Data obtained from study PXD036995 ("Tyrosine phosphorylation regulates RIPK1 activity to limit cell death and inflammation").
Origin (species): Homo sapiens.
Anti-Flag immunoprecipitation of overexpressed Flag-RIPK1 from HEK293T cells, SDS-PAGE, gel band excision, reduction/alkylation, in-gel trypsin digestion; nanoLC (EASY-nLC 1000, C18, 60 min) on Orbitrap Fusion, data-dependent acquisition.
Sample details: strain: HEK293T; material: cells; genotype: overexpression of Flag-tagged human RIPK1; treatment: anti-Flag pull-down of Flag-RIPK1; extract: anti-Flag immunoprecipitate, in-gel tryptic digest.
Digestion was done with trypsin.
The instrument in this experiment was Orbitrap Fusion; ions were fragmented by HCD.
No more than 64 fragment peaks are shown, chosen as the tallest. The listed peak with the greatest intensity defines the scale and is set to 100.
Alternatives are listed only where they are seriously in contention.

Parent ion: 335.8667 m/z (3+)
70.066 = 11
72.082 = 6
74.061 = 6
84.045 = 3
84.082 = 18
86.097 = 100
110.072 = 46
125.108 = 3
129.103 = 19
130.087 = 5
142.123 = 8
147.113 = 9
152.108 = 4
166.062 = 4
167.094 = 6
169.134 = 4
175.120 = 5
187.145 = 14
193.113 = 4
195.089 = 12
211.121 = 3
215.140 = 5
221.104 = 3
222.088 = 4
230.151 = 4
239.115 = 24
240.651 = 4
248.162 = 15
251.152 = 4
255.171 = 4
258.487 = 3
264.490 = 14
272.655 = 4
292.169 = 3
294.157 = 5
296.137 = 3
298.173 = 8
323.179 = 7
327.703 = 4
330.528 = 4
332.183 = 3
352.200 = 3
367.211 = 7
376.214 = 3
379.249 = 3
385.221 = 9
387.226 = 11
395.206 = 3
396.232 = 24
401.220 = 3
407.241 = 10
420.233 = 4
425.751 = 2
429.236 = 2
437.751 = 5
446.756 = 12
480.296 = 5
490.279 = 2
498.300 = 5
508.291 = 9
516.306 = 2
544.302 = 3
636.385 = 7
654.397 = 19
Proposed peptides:
  LTHGVLHTK | confident
Modifications: none | Explained intensity: 82% | Backbone bonds with an ion: 7 of 8 | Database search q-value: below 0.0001 | Protein match: 5'-3' exonuclease PLD3 (PLD3, Q8IV08) | Position in protein: 195-203 | Organism: Homo sapiens
Explained peaks:
| m/z | ion |
|---|---|
| 72.082 | immonium V |
| 74.061 | y1++ |
| 84.082 | immonium K-NH3 |
| 86.097 | immonium L/I |
| 110.072 | immonium H |
| 129.103 | y1-H2O |
| 130.087 | y1-NH3 |
| 147.113 | y1 |
| 167.094 | int(HG-CO) |
| 187.145 | a2 |
| 193.113 | y3++ |
| 195.089 | int(HG) |
| 211.121 | int(TH-CO) |
| 215.140 | b2 |
| 221.104 | int(TH-H2O) |
| 230.151 | y2-H2O |
| 239.115 | int(TH) |
| 240.651 | y4-H2O++ |
| 248.162 | y2 |
| 251.152 | int(LH) |
| 264.490 | y7+++ |
| 294.157 | int(HGV) |
| 296.137 | int(THG) |
| 298.173 | y8+++ |
| 327.703 | y6++ |
| 352.200 | b3 |
| 367.211 | y3-H2O |
| 385.221 | y3 |
| 387.226 | y7-H2O++ |
| 395.206 | int(THGV) |
| 396.232 | y7++ |
| 407.241 | int(HGVL) |
| 437.751 | y8-H2O++ |
| 446.756 | y8++ |
| 480.296 | y4-H2O |
| 490.279 | b5-H2O |
| 508.291 | b5 |
| 636.385 | y6-H2O |
| 654.397 | y6 |